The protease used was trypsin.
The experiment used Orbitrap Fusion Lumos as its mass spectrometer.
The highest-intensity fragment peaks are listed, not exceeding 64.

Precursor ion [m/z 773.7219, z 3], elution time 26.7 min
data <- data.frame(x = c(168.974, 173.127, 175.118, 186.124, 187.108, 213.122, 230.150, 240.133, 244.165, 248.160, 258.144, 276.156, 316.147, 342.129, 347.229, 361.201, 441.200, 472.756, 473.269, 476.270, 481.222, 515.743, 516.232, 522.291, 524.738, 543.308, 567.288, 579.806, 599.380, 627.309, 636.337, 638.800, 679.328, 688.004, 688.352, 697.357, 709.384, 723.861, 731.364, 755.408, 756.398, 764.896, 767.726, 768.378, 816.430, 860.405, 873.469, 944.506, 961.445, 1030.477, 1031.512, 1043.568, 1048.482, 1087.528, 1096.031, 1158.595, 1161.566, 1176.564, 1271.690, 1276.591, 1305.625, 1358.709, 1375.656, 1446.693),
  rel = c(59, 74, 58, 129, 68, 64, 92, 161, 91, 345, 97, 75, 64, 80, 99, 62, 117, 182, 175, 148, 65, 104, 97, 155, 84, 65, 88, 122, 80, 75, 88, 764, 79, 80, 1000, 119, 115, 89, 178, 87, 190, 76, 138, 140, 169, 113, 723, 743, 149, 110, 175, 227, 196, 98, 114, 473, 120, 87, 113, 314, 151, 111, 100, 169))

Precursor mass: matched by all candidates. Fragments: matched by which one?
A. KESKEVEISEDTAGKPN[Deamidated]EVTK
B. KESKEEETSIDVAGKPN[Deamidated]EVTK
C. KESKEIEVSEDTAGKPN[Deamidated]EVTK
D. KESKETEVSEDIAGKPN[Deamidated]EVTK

The answer is B, KESKEEETSIDVAGKPN[Deamidated]EVTK. In terms of matched b and y ions, the counts are 14 for A, 30 for B, 14 for C and 14 for D.

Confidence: almost certain, 98%
Peak identities: 186.124 internal GK | 230.150 a2 | 240.133 b2-18 | 248.160 y2 | 258.144 b2 | 342.129 internal PN[Deamidated]E | 347.229 y3 | 441.200 internal PN[Deamidated]EV | 472.756 y9^2 | 473.269 b4 | 476.270 y4 | 481.222 b8^2 | 515.743 b9-18^2 | 516.232 b9-17^2 | 522.291 y10^2 | 524.738 b9^2 | 579.806 y11^2 | 636.337 y12^2 | 638.800 b11^2 | 679.328 b12-18^2 | 688.352 y6 | 723.861 b13^2 | 731.364 b6 | 767.726 precursor-18^3 | 860.405 b7 | 873.469 y8 | 944.506 y9 | 961.445 b8 | 1030.477 b9-18 | 1031.512 y19^2 | 1043.568 y10 | 1048.482 b9 | 1087.528 y20-17^2 | 1096.031 y20^2 | 1158.595 y11 | 1161.566 b10 | 1271.690 y12 | 1276.591 b11 | 1358.709 y13 | 1375.656 b12 | 1446.693 b13